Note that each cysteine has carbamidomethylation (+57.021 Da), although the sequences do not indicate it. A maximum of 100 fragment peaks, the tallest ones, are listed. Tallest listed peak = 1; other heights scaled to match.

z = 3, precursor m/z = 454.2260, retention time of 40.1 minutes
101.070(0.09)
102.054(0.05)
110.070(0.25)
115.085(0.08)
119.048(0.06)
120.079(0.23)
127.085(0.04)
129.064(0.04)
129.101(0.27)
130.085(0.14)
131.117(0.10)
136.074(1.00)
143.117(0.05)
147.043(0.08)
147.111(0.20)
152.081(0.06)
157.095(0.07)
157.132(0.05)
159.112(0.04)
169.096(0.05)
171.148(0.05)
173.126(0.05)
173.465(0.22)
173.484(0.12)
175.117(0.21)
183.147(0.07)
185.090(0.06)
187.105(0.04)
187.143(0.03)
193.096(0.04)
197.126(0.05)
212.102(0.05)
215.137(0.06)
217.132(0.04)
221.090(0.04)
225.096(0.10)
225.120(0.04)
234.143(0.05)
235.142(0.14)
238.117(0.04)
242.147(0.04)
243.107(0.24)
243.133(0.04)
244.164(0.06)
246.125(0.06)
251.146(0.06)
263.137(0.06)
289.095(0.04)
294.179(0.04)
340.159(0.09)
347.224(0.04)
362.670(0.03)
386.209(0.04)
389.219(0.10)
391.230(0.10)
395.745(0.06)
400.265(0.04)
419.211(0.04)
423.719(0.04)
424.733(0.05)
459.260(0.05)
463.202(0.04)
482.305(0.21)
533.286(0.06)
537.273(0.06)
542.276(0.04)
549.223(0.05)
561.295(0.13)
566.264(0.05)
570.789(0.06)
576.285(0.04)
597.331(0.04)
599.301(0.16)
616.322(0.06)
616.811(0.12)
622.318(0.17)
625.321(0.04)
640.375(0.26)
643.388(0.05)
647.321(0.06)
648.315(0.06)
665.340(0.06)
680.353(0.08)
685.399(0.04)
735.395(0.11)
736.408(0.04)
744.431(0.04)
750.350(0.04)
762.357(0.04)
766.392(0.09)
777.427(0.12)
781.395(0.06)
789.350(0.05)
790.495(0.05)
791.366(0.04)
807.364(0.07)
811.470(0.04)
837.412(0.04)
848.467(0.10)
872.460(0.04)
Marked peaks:
110.070  Imm-H
120.079  Imm-F
129.101  y1-H2O+
130.085  y1-NH3+
136.074  Imm-Y
147.111  y1+
193.096  a2+
212.102  int(GGP)
221.090  b2+
294.179  y2+
391.230  y3+
542.276  y10++
570.789  y11++
599.301  y12++
622.318  y6+
735.395  y7+
872.460  y8+
Best hit: YGGPNHISGSPFK [99%]
Modified residues: none
Elemental formula: C62H89N17O18
Calculated monoisotopic mass: 1359.6571 Da
Precursor mass error: -0.7 ppm
Measured neutral mass: 1359.656 Da
Residues whose order the peaks leave open: P4-N5, S8-S10

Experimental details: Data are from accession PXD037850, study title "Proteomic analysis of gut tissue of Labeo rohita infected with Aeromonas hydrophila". Material from Labeo rohita was analysed. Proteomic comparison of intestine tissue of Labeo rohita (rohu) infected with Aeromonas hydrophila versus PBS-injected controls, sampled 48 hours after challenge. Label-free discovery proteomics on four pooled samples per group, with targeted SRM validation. Experimental condition: material: intestine tissue; treatment: vehicle (PBS injection); time: 48 hours post infection. The peptides result from digestion with trypsin. Instrument: Orbitrap Fusion, HCD.